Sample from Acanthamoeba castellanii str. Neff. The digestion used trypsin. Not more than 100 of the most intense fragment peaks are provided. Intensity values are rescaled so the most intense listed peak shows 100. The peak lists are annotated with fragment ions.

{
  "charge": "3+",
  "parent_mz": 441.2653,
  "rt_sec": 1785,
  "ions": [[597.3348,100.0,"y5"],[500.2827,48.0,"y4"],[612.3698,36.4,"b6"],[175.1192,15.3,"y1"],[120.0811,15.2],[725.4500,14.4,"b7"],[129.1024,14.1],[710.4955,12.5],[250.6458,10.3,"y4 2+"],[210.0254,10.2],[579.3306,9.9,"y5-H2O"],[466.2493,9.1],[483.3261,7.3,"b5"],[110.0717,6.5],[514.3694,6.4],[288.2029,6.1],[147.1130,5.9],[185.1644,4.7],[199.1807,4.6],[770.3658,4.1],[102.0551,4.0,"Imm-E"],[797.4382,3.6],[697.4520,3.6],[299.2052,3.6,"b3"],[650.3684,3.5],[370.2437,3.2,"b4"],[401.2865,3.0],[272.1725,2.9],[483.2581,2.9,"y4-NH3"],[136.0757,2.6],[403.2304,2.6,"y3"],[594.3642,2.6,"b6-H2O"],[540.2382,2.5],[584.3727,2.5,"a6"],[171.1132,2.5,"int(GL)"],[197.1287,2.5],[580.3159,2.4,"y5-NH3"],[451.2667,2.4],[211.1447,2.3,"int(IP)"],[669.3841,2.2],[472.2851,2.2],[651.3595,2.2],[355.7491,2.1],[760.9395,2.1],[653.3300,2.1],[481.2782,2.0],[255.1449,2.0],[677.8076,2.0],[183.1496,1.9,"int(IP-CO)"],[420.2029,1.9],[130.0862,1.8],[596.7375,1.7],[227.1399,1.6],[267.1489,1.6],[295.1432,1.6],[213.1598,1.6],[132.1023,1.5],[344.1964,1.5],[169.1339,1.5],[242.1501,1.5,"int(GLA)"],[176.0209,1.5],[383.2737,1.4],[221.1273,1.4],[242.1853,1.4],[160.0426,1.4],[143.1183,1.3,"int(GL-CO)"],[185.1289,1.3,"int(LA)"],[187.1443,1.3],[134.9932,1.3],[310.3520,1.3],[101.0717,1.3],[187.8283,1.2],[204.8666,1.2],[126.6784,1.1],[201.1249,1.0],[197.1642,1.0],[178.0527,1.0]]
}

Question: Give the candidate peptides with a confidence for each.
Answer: KGLALEIPPLDR
Certainty: very strong, 99%